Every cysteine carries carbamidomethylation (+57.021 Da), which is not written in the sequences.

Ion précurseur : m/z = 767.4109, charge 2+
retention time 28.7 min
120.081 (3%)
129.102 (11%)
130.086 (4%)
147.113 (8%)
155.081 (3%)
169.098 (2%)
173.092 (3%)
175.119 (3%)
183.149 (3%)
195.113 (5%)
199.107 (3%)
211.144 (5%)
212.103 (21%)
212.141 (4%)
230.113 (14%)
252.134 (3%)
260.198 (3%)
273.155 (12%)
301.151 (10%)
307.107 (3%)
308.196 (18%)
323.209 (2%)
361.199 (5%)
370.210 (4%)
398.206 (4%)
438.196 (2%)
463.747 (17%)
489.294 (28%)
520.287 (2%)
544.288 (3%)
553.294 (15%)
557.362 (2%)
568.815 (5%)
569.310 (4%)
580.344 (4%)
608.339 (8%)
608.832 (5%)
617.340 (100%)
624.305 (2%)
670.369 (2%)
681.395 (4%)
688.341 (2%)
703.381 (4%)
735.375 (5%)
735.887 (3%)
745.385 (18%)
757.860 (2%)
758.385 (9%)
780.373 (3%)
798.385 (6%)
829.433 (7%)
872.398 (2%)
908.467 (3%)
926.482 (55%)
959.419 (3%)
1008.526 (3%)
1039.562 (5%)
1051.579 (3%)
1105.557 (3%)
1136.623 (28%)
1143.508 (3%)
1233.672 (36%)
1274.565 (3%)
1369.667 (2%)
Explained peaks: y1 at 147.113, y3 at 489.294, y6 at 829.433, y7 at 926.482, y7 2+ at 463.747, y8 at 1039.562, y8 2+ at 520.287, y9 at 1136.623, y9 2+ at 568.815, y10 at 1233.672, y10 2+ at 617.340, b2 at 173.092, b3 at 230.113, b4 at 301.151, b5 at 398.206, b7 at 608.339, y1-H2O at 129.102, y1-NH3 at 130.086, y7-H2O at 908.467, y10-NH3 2+ at 608.832, b2-H2O at 155.081, b3-H2O at 212.103, a4 at 273.155, a5 at 370.210, a7 at 580.344, int(AP) at 169.098, int(PL-CO) at 183.149, int(PP) at 195.113, int(PL) at 211.144, int(PPL) at 308.196, int(PPQD) at 438.196, int(PPQDWR) at 780.373
Candidates:
- ATGAPPLPPQDWRK	99%
Formula: C70H108N20O19
Calculated mass: 1532.8100 Da
Explained intensity: 76%
Cleavages seen: 9 of 13
Measured neutral mass: 1532.807 Da
Order taken from the database: A1-T2, P9-D11, W12-R13

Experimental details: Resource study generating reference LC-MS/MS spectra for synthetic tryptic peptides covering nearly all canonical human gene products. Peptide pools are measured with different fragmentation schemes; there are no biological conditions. Experimental condition: run type: standard. Fragmentation by HCD. The sample consists of synthetic peptides.